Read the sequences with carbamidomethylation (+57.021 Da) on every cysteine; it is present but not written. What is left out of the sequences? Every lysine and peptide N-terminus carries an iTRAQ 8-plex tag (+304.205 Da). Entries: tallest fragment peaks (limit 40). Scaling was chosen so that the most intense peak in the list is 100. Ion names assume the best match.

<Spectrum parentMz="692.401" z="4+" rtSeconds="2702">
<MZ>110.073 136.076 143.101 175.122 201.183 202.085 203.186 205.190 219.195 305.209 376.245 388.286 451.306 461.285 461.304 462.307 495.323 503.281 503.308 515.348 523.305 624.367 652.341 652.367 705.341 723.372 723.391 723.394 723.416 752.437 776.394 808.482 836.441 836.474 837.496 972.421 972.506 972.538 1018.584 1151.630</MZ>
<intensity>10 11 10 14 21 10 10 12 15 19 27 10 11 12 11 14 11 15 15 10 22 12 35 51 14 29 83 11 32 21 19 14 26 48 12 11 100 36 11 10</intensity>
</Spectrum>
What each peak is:
175.122: y1
305.209: tag ion
376.245: b1
495.323: a2
503.281: y4
624.367: a3
652.367: b3
705.341: y6
723.394: b4
752.437: y11++
776.394: y7
808.482: a5
836.474: b5
972.506: y9
1018.584: b7-H2O
Putative peptide: AFEALLSNIVKPVASDIQSR
Confidence: probable, 90%
Modifications: only the fixed ones; Monoisotopic mass: 2765.5901 Da; Matched intensity: 45%; Bond coverage: 10 of 19; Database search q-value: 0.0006; Protein: Fibronectin type-III domain-containing protein (FNDC3A, A0ABI7Z4H6); Residues: 230-249; Organism: Felis catus

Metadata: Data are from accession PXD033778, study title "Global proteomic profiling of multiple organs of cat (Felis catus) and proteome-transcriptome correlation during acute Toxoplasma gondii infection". Taxon: Felis catus. Conditions of this sample: time: 7 days post-infection. The protein sample was treated with trypsin for digestion. Instrument | TripleTOF 5600.